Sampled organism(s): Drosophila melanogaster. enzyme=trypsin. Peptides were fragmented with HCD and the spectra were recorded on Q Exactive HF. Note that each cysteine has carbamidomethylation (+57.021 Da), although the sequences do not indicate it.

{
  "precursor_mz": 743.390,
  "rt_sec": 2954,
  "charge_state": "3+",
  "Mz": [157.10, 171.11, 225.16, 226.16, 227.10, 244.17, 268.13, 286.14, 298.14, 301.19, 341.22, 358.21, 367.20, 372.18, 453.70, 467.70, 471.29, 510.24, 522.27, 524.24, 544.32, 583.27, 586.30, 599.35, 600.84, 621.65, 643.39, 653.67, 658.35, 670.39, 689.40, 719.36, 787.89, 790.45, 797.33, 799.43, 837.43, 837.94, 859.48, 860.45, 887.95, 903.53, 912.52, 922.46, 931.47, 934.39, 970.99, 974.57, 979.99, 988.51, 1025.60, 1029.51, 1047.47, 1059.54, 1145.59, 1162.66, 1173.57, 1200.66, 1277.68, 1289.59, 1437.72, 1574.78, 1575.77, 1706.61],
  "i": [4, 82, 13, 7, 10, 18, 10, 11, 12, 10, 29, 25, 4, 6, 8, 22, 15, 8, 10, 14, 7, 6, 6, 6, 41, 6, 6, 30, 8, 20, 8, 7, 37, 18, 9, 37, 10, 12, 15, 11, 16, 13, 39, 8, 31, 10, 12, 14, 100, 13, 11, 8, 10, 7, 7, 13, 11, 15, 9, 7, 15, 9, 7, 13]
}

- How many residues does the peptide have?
  A total of 21 residues.

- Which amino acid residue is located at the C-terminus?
  Lysine, symbol K.

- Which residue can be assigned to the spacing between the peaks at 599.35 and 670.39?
  The observed gap, 71.04, agrees with the residue mass of alanine (A), 71.04.

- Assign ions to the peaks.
  244.17: y2 | 301.19: y3 | 358.21: y4 | 471.29: y5 | 599.35: y6 | 670.39: y7 | 799.43: y8 | 912.52: y9 | 1025.60: y10 | 1162.66: y11 | 1277.68: y12 | 1437.72: y13 | 719.36: y13^2 | 1574.78: y14 | 787.89: y14^2 | 837.43: y15^2 | 887.95: y16^2 | 931.47: y17^2 | 979.99: y18^2 | 653.67: y18^3 | 171.11: b2 | 226.16: y2-18 | 922.46: y17-18^2 | 970.99: y18-18^2 | 522.27: PSTVH internal | 837.94: y15^2 M+1

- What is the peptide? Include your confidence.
  1. VAVPSTVHCDHLIEAQIGGPK - 0.99
Likely interfering peptide: GLDPEALTGKYPPK/2 at m/z 743.40, with 286.14: b3 | 341.22: y3 | 689.40: y6 | 790.45: y7 | 903.53: y8 | 974.57: y9 | 1145.59: b11